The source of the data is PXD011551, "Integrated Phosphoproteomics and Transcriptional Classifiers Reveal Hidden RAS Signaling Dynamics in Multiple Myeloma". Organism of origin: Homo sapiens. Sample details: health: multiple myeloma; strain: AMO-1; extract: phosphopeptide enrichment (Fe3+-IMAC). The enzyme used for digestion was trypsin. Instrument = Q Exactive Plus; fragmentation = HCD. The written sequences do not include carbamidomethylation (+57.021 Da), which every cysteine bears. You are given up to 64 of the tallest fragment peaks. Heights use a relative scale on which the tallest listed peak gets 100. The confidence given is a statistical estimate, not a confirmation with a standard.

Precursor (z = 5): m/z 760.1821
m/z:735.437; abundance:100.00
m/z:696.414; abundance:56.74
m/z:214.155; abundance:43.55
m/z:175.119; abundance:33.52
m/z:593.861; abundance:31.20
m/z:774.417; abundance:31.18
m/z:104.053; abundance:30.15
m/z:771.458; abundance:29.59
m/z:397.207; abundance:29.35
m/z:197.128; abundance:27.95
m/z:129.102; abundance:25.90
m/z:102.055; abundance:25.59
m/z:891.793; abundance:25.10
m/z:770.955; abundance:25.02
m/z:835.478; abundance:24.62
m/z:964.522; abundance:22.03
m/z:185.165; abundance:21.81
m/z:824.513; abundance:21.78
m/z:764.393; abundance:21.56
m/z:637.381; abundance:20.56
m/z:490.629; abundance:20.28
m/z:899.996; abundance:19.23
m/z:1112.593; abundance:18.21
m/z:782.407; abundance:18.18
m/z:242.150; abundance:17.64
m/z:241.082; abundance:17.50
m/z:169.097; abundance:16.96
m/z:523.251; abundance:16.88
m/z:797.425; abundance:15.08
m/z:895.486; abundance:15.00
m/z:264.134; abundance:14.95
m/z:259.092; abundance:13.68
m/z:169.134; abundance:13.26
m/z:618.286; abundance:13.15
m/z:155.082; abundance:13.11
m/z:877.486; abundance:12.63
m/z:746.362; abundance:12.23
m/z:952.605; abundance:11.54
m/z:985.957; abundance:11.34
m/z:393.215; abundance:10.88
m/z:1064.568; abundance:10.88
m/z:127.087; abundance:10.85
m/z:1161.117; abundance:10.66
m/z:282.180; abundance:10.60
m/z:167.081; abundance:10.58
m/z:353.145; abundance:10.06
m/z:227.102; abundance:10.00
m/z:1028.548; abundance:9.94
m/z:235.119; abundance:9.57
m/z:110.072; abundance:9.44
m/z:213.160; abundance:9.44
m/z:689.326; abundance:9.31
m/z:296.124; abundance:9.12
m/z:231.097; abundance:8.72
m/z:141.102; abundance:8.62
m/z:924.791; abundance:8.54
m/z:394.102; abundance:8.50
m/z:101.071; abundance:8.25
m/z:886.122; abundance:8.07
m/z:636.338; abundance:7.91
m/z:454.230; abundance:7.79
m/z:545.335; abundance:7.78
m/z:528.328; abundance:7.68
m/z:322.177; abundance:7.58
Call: QLPALDGSLMGPES[+79.9663]PPAQEEEAPVSPHKKPAPQKR
Confidence in the match: highly likely
Modifications: phosphorylation on S14
Calculated mass: 3795.8655 Da
Precursor mass error: +2.3 ppm
Backbone bonds with an ion: 19 of 34
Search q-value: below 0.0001
Protein: Protein KRI1 homolog (KRI1, Q8N9T8)
Species: Homo sapiens
Marked peaks:
m/z:735.437; abundance:100.00; assignment:y13++
m/z:696.414; abundance:56.74; assignment:y6+
m/z:214.155; abundance:43.55; assignment:a2+
m/z:175.119; abundance:33.52; assignment:y1+
m/z:593.861; abundance:31.20; assignment:y10++
m/z:774.417; abundance:31.18; assignment:y21+++
m/z:104.053; abundance:30.15; assignment:immonium M
m/z:771.458; abundance:29.59; assignment:y14++ isotope
m/z:397.207; abundance:29.35; assignment:int(PALD)
m/z:197.128; abundance:27.95; assignment:int(PV)
m/z:129.102; abundance:25.90; assignment:?
m/z:102.055; abundance:25.59; assignment:immonium E
m/z:891.793; abundance:25.10; assignment:?
m/z:770.955; abundance:25.02; assignment:y14++
m/z:835.478; abundance:24.62; assignment:y15++
m/z:964.522; abundance:22.03; assignment:y17++
m/z:185.165; abundance:21.81; assignment:?
m/z:824.513; abundance:21.78; assignment:y7+
m/z:764.393; abundance:21.56; assignment:b8-H2O+
m/z:637.381; abundance:20.56; assignment:y11++
m/z:490.629; abundance:20.28; assignment:y13+++
m/z:899.996; abundance:19.23; assignment:y16++
m/z:1112.593; abundance:18.21; assignment:y20++
m/z:782.407; abundance:18.18; assignment:b8+
m/z:242.150; abundance:17.64; assignment:b2+
m/z:241.082; abundance:17.50; assignment:int(EE-H2O)
m/z:169.097; abundance:16.96; assignment:int(PA)
m/z:523.251; abundance:16.88; assignment:int(PPAQE)
m/z:797.425; abundance:15.08; assignment:?
m/z:895.486; abundance:15.00; assignment:b9+
m/z:264.134; abundance:14.95; assignment:?
m/z:259.092; abundance:13.68; assignment:int(EE)
m/z:169.134; abundance:13.26; assignment:int(PV-CO)
m/z:618.286; abundance:13.15; assignment:?
m/z:155.082; abundance:13.11; assignment:int(GP)
m/z:877.486; abundance:12.63; assignment:b9-H2O+
m/z:746.362; abundance:12.23; assignment:?
m/z:952.605; abundance:11.54; assignment:y8+
m/z:985.957; abundance:11.34; assignment:?
m/z:393.215; abundance:10.88; assignment:b4-NH3+
m/z:1064.568; abundance:10.88; assignment:?
m/z:127.087; abundance:10.85; assignment:int(GP-CO)
m/z:1161.117; abundance:10.66; assignment:y21++
m/z:282.180; abundance:10.60; assignment:int(LPA)
m/z:167.081; abundance:10.58; assignment:?
m/z:353.145; abundance:10.06; assignment:?
m/z:227.102; abundance:10.00; assignment:int(PE)
m/z:1028.548; abundance:9.94; assignment:y18++
m/z:235.119; abundance:9.57; assignment:int(PH)
m/z:110.072; abundance:9.44; assignment:immonium H
m/z:213.160; abundance:9.44; assignment:?
m/z:689.326; abundance:9.31; assignment:?
m/z:296.124; abundance:9.12; assignment:?
m/z:231.097; abundance:8.72; assignment:int(EE-CO)
m/z:141.102; abundance:8.62; assignment:int(PA-CO)
m/z:924.791; abundance:8.54; assignment:?
m/z:394.102; abundance:8.50; assignment:int(PES[+79.9663])
m/z:101.071; abundance:8.25; assignment:a1+
m/z:886.122; abundance:8.07; assignment:?
m/z:636.338; abundance:7.91; assignment:?
m/z:454.230; abundance:7.79; assignment:int(PALDG)
m/z:545.335; abundance:7.78; assignment:y9++
m/z:528.328; abundance:7.68; assignment:y4+
m/z:322.177; abundance:7.58; assignment:b3-NH3+